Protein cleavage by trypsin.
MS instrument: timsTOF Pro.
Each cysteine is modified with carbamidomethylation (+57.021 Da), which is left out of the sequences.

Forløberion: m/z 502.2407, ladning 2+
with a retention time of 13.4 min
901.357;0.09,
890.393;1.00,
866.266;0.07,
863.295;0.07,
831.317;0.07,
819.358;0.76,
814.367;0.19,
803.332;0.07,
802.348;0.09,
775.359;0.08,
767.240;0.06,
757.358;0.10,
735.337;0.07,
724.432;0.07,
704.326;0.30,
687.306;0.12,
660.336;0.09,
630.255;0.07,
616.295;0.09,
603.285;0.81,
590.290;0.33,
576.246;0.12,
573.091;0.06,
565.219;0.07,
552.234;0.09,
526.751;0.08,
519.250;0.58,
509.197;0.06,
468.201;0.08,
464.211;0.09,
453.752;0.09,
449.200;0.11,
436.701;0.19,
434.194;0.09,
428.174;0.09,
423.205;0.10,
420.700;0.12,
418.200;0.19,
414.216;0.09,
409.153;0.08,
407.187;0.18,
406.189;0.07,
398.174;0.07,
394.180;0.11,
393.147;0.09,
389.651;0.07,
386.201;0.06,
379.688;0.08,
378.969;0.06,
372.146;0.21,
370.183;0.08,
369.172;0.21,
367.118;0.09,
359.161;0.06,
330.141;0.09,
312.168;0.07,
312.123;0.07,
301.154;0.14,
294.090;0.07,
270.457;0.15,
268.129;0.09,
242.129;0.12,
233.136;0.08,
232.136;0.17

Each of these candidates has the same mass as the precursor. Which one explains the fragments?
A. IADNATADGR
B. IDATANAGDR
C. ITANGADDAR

A.

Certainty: secure, 99%
Identified fragments: 232.136 y2 | 418.200 y4 | 519.250 y5 | 590.290 y6 | 704.326 y7 | 819.358 y8 | 890.393 y9 | 330.141 y3-NH3 | 687.306 y7-NH3 | 802.348 y8-NH3 | 436.701 y9-H2O++ | 468.201 b5-NH3